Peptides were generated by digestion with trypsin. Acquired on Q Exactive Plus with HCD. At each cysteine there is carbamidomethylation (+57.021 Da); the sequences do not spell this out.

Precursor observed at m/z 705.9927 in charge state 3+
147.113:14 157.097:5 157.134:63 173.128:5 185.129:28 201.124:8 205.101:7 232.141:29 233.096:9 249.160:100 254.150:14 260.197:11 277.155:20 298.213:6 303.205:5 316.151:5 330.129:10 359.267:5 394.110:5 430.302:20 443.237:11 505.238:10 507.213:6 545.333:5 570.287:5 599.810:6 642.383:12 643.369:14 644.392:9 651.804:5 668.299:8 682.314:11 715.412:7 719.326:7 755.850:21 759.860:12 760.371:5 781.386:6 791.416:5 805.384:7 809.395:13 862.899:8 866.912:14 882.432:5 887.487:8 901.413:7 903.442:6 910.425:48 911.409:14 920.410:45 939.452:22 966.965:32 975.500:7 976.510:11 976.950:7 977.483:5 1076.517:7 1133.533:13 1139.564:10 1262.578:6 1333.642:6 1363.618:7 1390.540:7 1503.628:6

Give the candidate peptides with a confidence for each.
YIDDVFTEGHGTLYASDGR
How sure: very strong, 99%

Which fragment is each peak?
y2 +GR = 232.141; y5 +ASD = 505.238; y6 +Y = 668.299; y7 +L = 781.386; y8 +T = 882.432; y9 +G = 939.452; y10 +H = 1076.517; y11 +G = 1133.533; y12 +E = 1262.578; y13 +T = 1363.618; y13(2+) = 682.314; y14(2+) +F = 755.850; y15(2+) +V = 805.384; y16(2+) +D = 862.899; y17(2+) +D = 920.410; y18(2+) +I = 976.950; b2 +YI = 277.155; b4 +DD = 507.213; y17-18(2+) = 911.409; a2 = 249.160; int DDV = 330.129

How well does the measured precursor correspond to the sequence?
Theoretical m/z 705.9921; mass error +0.8 ppm.

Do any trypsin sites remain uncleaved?
The peptide contains none.